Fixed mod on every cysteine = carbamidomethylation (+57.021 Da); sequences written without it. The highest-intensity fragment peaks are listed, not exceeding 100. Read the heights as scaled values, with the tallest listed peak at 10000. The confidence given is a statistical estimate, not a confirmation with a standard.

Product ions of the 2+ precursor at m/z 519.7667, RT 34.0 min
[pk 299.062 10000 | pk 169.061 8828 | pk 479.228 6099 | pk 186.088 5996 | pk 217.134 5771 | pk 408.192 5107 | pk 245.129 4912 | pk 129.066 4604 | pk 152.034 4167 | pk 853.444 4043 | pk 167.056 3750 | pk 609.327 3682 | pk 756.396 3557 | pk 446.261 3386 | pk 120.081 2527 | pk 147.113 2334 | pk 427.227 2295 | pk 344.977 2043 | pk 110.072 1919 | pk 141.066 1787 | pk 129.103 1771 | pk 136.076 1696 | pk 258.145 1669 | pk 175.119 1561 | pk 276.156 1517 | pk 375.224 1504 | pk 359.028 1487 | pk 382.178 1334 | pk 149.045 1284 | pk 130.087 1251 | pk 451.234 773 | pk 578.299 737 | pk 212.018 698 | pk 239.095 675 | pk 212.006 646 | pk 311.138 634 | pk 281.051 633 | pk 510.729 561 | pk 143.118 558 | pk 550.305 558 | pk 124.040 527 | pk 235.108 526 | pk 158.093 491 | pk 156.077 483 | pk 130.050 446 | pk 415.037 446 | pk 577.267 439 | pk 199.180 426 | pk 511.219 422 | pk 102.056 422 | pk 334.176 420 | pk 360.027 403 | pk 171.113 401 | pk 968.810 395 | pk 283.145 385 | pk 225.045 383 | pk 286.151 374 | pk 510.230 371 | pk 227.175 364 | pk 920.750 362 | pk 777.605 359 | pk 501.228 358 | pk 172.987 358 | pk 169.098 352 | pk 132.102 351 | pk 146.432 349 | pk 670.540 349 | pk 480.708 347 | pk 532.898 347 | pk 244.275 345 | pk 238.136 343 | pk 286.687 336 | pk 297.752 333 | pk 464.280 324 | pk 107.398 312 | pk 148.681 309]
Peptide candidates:
- GQPFYAVEK (0.99)
Molecular formula: C49H71N11O14
Error: +0.6 ppm
Matched intensity: 50%
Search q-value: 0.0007
Protein match: Lipoma-preferred partner (LPP, Q93052)
Position in protein: 453-461
Species: Homo sapiens
Precursor neutral mass: 1037.519 Da
Peak labels: 102.056 imm E | 120.081 imm F | 129.103 y1-H2O | 130.087 y1-NH3 | 136.076 imm Y | 147.113 y1 | 158.093 a2 | 169.061 b2-NH3 | 186.088 b2 | 258.145 y2-H2O | 276.156 y2 | 334.176 int. YAV | 375.224 y3 | 382.178 int. FYA | 408.192 int. PFY | 427.227 y7²⁺ | 446.261 y4 | 479.228 int. PFYA | 578.299 int. PFYAV | 609.327 y5 | 756.396 y6 | 853.444 y7

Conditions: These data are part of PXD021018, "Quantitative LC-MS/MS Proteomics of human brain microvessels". The sample under study is from Homo sapiens. Sample conditions: material: brain microvessels; extract: tryptic peptides (FASP). Cleaved with trypsin. Spectra from Q Exactive HF, fragmentation method HCD.